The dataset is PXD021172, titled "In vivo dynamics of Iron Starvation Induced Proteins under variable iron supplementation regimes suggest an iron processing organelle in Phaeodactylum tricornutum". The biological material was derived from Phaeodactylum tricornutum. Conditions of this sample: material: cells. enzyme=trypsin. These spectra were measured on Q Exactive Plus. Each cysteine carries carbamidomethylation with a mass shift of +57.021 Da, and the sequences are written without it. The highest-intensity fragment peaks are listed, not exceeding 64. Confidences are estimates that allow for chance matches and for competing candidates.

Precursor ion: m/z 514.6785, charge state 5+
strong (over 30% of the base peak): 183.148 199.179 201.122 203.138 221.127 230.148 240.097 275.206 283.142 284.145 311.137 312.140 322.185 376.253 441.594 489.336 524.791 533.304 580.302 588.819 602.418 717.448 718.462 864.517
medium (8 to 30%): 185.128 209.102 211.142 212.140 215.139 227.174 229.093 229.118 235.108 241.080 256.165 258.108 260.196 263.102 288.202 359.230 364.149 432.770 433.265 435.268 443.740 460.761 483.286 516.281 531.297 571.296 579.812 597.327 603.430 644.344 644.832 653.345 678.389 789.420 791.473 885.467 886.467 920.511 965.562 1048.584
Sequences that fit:
#1 IAHLKDLEQQEANNTFDLLTKK (prob. 99%)
Monoisotopic mass: 2568.3548 Da | Matched intensity: 59% | Bonds covered: 17 of 21 | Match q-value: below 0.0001 | Organism: Phaeodactylum tricornutum | Observed mass: 2568.356 Da | Order not shown by the fragments: I1-A2, K5-D6
Ion assignments: b2 185.128 | LL-CO internal 199.179 | DL-CO internal 201.122 | AH internal 209.102 | TK-H2O internal 212.140 | LT internal 215.139 | LL internal 227.174 | NN internal 229.093 | DL internal 229.118 | TK internal 230.148 | FD-CO internal 235.108 | EQ-H2O internal 240.097 | EQ internal 258.108 | FD internal 263.102 | y2 275.206 | b3 322.185 | y6²⁺ 359.230 | TFD internal 364.149 | y3 376.253 | b4 435.268 | b8²⁺ 460.761 | y8²⁺ 483.286 | y4 489.336 | b9-NH3²⁺ 516.281 | b9²⁺ 524.791 | y9-H2O²⁺ 531.297 | b10-H2O²⁺ 579.812 | b10-NH3²⁺ 580.302 | b10²⁺ 588.819 | y10²⁺ 597.327 | y5 602.418 | b11-NH3²⁺ 644.832 | b11²⁺ 653.345 | b6 678.389 | y6 717.448 | b7 791.473 | y7 864.517 | b8 920.511 | y8 965.562 | b9 1048.584